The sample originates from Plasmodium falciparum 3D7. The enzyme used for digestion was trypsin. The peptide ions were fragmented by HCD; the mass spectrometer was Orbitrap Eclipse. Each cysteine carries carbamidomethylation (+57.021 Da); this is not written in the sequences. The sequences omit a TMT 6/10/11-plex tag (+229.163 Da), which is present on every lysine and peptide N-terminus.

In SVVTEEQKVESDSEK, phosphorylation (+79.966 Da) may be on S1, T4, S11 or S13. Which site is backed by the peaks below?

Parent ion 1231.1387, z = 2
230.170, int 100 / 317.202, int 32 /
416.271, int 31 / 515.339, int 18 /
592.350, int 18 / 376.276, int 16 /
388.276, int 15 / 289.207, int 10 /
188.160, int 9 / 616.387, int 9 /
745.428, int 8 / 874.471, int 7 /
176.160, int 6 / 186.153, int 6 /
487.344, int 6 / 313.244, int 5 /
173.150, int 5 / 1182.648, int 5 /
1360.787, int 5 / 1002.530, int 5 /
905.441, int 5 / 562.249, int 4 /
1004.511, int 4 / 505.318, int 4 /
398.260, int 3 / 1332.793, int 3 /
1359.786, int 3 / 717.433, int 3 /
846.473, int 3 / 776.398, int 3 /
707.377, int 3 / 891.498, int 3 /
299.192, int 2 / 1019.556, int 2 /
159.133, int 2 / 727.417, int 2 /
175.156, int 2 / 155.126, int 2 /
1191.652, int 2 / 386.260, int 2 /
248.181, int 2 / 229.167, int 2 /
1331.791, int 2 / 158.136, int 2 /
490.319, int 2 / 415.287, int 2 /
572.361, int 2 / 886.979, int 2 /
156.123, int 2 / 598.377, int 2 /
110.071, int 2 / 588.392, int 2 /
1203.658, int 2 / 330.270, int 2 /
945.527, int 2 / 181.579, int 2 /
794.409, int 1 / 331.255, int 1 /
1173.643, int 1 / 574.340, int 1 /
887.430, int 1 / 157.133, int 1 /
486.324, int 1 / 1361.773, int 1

Fits S11, not S13: y3+ at 592.350 and y4+ at 707.377. There is a fit between b4+ at 616.387, b7+ at 1002.530 and b8+ at 1359.786 and S11, and none between b4+ at 616.387, b7+ at 1002.530 and b8+ at 1359.786 and T4. The observation of b1+ at 317.202, b2+ at 416.271 and b3+ at 515.339 is consistent with S11 and inconsistent with S1. S11 carries the modification: SVVTEEQKVES[Phospho]DSEK.

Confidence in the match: 0.99
Explained peaks: 230.170 is whole tag, 289.207 is a1+, 317.202 is b1+, 376.276 is y1+, 388.276 is a2+, 398.260 is b2-H2O+, 416.271 is b2+, 486.324 is QK internal, 487.344 is a3+, 505.318 is y2+, 515.339 is b3+, 574.340 is y3-H2O+, 588.392 is a4+, 592.350 is y3+, 598.377 is b4-H2O+, 616.387 is b4+, 707.377 is y4+, 717.433 is a5+, 727.417 is b5-H2O+, 745.428 is b5+, 776.398 is y5-H3PO4+, 794.409 is y9++, 846.473 is a6+, 874.471 is b6+, 905.441 is y6-H3PO4+, 1002.530 is b7+, 1004.511 is y7-H3PO4+, 1331.791 is a8+, 1332.793 is a8+ iso1, 1359.786 is b8+, 1360.787 is b8+ iso1, 1361.773 is y8-H3PO4+